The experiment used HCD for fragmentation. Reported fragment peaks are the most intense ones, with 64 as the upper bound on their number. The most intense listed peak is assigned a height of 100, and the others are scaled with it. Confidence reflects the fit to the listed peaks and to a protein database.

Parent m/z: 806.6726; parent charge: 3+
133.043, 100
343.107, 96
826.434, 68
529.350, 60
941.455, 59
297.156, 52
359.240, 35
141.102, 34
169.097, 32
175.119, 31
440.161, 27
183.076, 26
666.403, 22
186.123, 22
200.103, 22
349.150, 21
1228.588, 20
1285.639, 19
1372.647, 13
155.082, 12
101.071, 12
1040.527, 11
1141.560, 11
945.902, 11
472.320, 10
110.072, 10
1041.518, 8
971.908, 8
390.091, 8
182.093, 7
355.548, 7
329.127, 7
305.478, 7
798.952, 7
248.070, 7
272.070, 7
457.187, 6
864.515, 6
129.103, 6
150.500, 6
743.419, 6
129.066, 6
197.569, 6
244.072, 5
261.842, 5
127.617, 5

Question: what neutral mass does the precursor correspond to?
A neutral mass of 2416.996 Da follows from (m/z − 1.00728) × 3.

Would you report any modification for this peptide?
Yes, record cyclisation to pyroglutamate on the N-terminus, carbamidomethylation on C3, carbamidomethylation on C7, carbamidomethylation on C9 and carbamidomethylation on C16.

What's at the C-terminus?
R, arginine.

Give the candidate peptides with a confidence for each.
1) [Gln->pyro-Glu]-QAC[Carbamidomethyl]PAQC[Carbamidomethyl]SC[Carbamidomethyl]SGSTVDC[Carbamidomethyl]HGLALR 99%

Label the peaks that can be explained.
y1 175.119, y3 359.240, y4 472.320, y5 529.350, y6 666.403, y7 826.434, y8 941.455, y9 1040.527, y10 1141.560, y11 1228.588, y12 1285.639, y13 1372.647, b2 183.076, b3 343.107, b4 440.161, y17-NH3++ 945.902, a2 155.082, int. PA-CO 141.102, int. PA 169.097, int. AQ 200.103, int. C[Carbamidomethyl]S 248.070, int. PAQ 297.156, int. AC[Carbamidomethyl]P 329.127, int. C[Carbamidomethyl]PAQ 457.187, imm Q 101.071, imm H 110.072, imm C(cam) 133.043